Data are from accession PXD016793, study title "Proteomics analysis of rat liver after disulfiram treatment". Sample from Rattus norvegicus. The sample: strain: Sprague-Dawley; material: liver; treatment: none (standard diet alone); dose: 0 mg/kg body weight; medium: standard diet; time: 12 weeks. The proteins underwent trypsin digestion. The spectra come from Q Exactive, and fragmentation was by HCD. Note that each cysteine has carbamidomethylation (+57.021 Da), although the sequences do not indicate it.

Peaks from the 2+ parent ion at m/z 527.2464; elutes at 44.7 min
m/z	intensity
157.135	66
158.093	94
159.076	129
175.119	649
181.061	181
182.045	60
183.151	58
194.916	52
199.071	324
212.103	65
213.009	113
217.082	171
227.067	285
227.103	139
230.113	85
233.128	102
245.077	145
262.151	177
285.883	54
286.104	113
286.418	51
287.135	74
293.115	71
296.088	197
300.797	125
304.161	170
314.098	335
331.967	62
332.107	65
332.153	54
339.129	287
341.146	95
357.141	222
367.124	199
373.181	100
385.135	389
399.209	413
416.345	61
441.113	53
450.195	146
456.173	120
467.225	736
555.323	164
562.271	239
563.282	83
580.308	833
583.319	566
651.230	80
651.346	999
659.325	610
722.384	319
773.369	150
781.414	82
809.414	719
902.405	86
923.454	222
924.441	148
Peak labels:
175.119 → y1+
304.161 → y2+
467.225 → y3+
580.308 → y4+
651.346 → y5+
722.384 → y6+
809.414 → y7+
924.441 → y8+
245.077 → b2+
332.107 → b3+
158.093 → y1-NH3+
287.135 → y2-NH3+
450.195 → y3-NH3+
563.282 → y4-NH3+
227.067 → b2-H2O+
314.098 → b3-H2O+
385.135 → b4-H2O+
456.173 → b5-H2O+
217.082 → a2+
159.076 → SA internal
212.103 → SAA-H2O internal
230.113 → SAA internal
293.115 → YE internal
Proposed peptides: {"EDSAALYER": "confident"}
PTMs: none; Chemical formula: C44H68N12O18; Intensity explained: 55%; Bonds covered: 8 of 8; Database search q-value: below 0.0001; Protein: Dimethylglycine dehydrogenase, mitochondrial (Dmgdh, Q63342); Taxon: Rattus norvegicus; Stretches of unproven order: none